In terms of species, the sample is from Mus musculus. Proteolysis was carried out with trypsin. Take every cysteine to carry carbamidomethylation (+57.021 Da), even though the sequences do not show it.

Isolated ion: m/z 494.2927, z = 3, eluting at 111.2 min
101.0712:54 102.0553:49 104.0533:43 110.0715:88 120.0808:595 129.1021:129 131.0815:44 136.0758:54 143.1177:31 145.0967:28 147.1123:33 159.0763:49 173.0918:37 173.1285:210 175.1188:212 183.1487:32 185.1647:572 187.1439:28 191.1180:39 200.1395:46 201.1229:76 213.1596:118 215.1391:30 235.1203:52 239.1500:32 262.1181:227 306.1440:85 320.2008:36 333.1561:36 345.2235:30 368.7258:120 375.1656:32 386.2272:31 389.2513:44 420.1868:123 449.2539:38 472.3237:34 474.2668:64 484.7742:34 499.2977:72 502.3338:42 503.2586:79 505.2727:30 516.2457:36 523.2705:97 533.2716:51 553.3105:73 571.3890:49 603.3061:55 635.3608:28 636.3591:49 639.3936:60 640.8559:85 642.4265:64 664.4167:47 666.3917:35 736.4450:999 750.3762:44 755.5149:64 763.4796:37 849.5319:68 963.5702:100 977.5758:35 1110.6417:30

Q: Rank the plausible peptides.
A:
#1 VISAFNIPHITIR | 99%

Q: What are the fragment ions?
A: immonium H 110.0715; immonium F 120.0808; internal SA-28 131.0815; internal SA 159.0763; internal IS-28 173.1285; y_1 175.1188; a_2 185.1647; internal IT-28 187.1439; internal IS 201.1229; b_2 213.1596; internal IT 215.1391; internal PH 235.1203; internal FN 262.1181; internal SAF 306.1440; y_5(2+) 320.2008; internal AFN 333.1561; y_6(2+) 368.7258; y_3 389.2513; internal SAFN 420.1868; internal PHIT 449.2539; y_4 502.3338; y_5 639.3936; y_6 736.4450; y_7 849.5319; y_8 963.5702; y_9 1110.6417
Likely also present: MTLAVLALR, 2+, precursor 494.30. Ions: y_4 472.3237; y_5 571.3890; y_6 642.4265; y_7 755.5149